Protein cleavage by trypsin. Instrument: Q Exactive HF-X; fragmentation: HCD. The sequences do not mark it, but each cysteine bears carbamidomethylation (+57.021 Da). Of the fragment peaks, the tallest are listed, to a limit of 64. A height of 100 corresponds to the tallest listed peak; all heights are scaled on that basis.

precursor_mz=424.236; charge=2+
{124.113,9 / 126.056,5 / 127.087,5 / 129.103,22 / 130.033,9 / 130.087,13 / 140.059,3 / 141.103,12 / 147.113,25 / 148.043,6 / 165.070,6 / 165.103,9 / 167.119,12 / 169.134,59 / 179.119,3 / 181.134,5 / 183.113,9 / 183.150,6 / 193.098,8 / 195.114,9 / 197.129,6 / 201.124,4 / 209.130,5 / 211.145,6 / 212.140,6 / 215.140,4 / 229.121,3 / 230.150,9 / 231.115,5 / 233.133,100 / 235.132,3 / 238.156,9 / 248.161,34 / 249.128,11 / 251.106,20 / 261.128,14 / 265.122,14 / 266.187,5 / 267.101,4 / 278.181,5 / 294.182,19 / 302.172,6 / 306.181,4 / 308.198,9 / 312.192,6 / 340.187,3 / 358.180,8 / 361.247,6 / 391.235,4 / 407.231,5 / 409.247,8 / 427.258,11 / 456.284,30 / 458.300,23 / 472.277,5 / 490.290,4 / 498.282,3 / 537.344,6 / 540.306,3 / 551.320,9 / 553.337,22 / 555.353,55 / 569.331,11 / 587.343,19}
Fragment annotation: y1-H2O (129.103) | y1-NH3 (130.087) | y1 (147.113) | b2-CH4SO (197.129) | a2 (233.133) | b2 (261.128) | b3-CH4SO (294.182) | int(LPE) (340.187) | b3 (358.180) | y3 (361.247) | y4-H2O (472.277) | y4 (490.290) | y5-H2O (569.331) | y5 (587.343)
ID: M(ox)LPETLK (fairly confident, 95%)
Molecular formula: C37H66N8O12S
Bond coverage: 4 of 6
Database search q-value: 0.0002
Precursor neutral mass: 846.457 Da
Order not shown by the fragments: M1-L2, T5-L6